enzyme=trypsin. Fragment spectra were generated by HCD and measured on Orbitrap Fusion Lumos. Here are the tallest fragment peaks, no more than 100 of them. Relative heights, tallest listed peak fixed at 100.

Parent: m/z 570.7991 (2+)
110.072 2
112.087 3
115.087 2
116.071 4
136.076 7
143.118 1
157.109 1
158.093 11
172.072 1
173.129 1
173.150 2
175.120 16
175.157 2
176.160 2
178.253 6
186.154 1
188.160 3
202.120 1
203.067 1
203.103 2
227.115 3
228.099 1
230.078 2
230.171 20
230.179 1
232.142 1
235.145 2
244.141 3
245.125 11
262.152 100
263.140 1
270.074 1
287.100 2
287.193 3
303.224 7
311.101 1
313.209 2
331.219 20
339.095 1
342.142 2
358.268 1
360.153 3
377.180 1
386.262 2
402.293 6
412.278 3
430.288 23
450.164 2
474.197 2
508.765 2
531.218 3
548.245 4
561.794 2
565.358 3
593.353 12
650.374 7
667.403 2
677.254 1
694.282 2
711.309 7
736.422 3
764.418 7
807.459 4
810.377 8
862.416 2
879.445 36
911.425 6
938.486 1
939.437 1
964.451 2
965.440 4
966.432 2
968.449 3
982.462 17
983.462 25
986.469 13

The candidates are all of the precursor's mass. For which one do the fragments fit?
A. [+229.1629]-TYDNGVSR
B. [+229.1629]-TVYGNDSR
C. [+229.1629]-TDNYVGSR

Candidate B: [+229.1629]-TVYGNDSR. Matched b and y fragment ions: 5 for A, 12 for B and 5 for C.

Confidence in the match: secure, 99%
Peak annotations: 175.120 -> y_1 +R; 262.152 -> y_2 +S; 377.180 -> y_3 +D; 548.245 -> y_5 +GN; 711.309 -> y_6 +Y; 810.377 -> y_7 +V; 331.219 -> b_1 +[+229.1629]-T; 430.288 -> b_2 +V; 593.353 -> b_3 +Y; 650.374 -> b_4 +G; 764.418 -> b_5 +N; 879.445 -> b_6 +D; 157.109 -> y_1-H2O; 158.093 -> y_1-NH3; 244.141 -> y_2-H2O; 245.125 -> y_2-NH3; 360.153 -> y_3-NH3; 474.197 -> y_4-NH3; 531.218 -> y_5-NH3; 694.282 -> y_6-NH3; 412.278 -> b_2-H2O; 862.416 -> b_6-NH3; 303.224 -> a_1; 402.293 -> a_2; 565.358 -> a_3; 736.422 -> a_5; 561.794 -> precursor-H2O(2+); 172.072 -> GN internal; 203.067 -> DS internal; 230.078 -> ND internal; 235.145 -> VY-CO internal; 263.140 -> VY internal; 287.100 -> GND internal; 450.164 -> YGND internal; 112.087 -> imm(R-NH3); 136.076 -> imm(Y); 230.171 -> whole tag